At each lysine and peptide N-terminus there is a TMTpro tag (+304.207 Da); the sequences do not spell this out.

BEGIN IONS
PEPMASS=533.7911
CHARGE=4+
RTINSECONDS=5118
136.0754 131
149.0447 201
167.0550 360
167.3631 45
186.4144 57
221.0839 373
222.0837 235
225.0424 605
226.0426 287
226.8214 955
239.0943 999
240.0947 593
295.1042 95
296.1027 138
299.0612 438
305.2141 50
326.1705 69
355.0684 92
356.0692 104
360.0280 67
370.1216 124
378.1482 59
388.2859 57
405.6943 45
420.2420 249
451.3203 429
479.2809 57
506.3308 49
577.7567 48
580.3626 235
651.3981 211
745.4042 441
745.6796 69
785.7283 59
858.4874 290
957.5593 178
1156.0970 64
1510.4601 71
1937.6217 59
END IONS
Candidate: DLPDLVYMTEAEK (very strong)
Theoretical neutral mass: 2131.1368 Da; Error: -0.7 ppm; Matched intensity: 26%; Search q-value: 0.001; Neutral mass: 2131.135 Da; Stretches of unproven order: L2-D4, Y7-E10
Fragment annotation:
mz,ion
136.0754,imm. Y
305.2141,cleaved tag
326.1705,int. LPD
420.2420,b_1
451.3203,y_1
580.3626,y_2
651.3981,y_3
745.4042,b_4
858.4874,b_5
957.5593,b_6

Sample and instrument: Proteins were digested with trypsin. The data come from Orbitrap Fusion Lumos.